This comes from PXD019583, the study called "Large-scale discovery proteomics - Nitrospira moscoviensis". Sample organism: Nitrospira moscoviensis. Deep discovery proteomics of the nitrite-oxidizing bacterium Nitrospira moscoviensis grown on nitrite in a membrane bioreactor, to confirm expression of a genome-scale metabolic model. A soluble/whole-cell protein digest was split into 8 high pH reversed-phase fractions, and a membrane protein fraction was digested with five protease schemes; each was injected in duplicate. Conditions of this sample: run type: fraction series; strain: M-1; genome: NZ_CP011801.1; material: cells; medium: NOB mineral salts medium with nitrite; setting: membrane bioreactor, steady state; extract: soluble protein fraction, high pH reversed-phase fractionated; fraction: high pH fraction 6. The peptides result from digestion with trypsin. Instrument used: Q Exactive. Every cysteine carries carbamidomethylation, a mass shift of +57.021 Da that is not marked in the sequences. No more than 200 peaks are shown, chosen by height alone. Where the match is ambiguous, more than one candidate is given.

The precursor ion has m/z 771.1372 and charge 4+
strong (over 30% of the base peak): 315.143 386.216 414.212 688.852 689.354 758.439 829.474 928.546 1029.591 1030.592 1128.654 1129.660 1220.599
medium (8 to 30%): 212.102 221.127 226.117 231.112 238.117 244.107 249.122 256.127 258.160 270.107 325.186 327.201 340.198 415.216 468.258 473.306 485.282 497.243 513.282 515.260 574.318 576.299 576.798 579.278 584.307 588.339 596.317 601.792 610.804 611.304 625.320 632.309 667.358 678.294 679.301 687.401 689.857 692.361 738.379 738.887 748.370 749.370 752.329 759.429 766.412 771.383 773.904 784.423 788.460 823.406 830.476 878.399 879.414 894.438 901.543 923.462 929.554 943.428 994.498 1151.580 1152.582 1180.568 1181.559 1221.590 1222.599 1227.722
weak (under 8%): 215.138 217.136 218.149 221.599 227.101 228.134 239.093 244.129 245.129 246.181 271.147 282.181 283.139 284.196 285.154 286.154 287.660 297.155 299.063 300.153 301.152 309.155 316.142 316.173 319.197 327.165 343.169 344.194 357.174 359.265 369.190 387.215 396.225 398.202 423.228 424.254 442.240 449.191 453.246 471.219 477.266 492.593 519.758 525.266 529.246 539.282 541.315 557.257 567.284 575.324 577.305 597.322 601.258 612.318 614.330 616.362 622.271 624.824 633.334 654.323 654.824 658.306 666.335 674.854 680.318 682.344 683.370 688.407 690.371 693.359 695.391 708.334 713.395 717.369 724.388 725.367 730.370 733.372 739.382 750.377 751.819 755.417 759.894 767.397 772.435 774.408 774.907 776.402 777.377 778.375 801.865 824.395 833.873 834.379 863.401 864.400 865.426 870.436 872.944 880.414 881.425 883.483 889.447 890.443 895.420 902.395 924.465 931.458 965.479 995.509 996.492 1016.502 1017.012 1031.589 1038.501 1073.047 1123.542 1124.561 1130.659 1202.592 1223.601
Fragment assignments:
- 689.354: b13(2+) isotope
- 1220.599: y12
- 688.852: b13(2+)
- 738.379: b14(2+)
- 1151.580: b11
- 576.299: b11(2+)
- 823.406: y7
- 738.887: b14(2+) isotope
- 611.304: y12(2+) isotope
- 692.361: y6
- 894.438: y8
- 610.804: y12(2+)
- 923.462: b9
- 601.792: y12-H2O(2+)
- 576.798: b11(2+) isotope
- 773.904: b15(2+)
- 325.186: b3-H2O
- 1152.582: b11 isotope
- 689.857: b13(2+) 2nd isotope
- 579.278: y5
- 739.382: b14(2+) 2nd isotope
- 319.197: y3
- 567.284: b11-H2O(2+)
- 624.824: b12(2+)
- 1123.542: y11
- 693.359: y6 isotope
- 924.465: b9 isotope
- 577.305: b11(2+) 2nd isotope
- 1038.501: b10
- 774.907: b15(2+) 2nd isotope
- 1202.592: y12-H2O
- 774.408: b15(2+) isotope
- 492.593: b14(3+)
- 965.479: y9
- 724.388: b6
- 218.149: y2
- 872.944: b17-H2O(2+)
- 285.154: b5-H2O(2+)
- 519.758: b10(2+)
Top candidate: VKDLMHAGADLPQVAESVPGTAAMLEMTAK, probable, 90%
Modified residues: none | Molecular formula: C132H221N35O43S3 | Calculated mass: 3080.5345 Da | Intensity explained: 19% | Bonds covered: 17 of 29 | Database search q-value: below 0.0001 | Protein match: D-arabinose 5-phosphate isomerase (kdsD, A0A0K2GFH1) | Protein's organism: Nitrospira moscoviensis | Precursor neutral mass: 3080.520 Da
Further peaks fit a co-eluting peptide: AGWVVTVAAVDNLVK (2+, m/z 771.43): y2 246.181, b3 315.143, y3 359.265, b4 414.212, y4 473.306, b5 513.282, b6 614.330, y6 687.401, b7 713.395, y7 758.439, y8 829.474, y9 928.546, y10 1029.591, y11 1128.654, y12 1227.722